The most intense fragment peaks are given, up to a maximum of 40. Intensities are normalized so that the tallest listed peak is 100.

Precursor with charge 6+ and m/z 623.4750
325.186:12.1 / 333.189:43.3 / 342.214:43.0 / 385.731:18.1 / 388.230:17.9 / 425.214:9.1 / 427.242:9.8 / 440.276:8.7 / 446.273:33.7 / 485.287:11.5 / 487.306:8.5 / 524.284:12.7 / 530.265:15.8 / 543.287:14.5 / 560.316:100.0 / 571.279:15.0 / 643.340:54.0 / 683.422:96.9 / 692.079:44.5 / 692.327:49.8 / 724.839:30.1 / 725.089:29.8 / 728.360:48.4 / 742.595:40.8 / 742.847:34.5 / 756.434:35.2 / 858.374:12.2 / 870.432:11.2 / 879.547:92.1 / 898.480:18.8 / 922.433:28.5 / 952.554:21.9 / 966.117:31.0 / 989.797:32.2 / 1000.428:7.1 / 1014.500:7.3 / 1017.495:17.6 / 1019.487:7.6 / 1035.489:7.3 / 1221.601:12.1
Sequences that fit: {"REMLPGTLHGEPHPSEGPWGTPREDMAPLNLSAR": "60%"}
Precursor neutral mass: 3734.806 Da
Annotation: 333.189 [y3], 446.273 [y4], 560.316 [y5], 385.731 [y7(2+)], 543.287 [y15(3+)], 898.480 [b8], 1221.601 [b11], 728.360 [b13(2+)], 325.186 [int PLN]

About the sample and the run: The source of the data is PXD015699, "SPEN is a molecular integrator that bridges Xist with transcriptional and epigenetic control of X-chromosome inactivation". The sample under study is from Mus musculus. Recorded for this sample: material: nuclear extract; extract: GFP-trap immunoprecipitate. Digested with trypsin. The mass spectrometer used was Q Exactive HF-X, with HCD as the fragmentation method.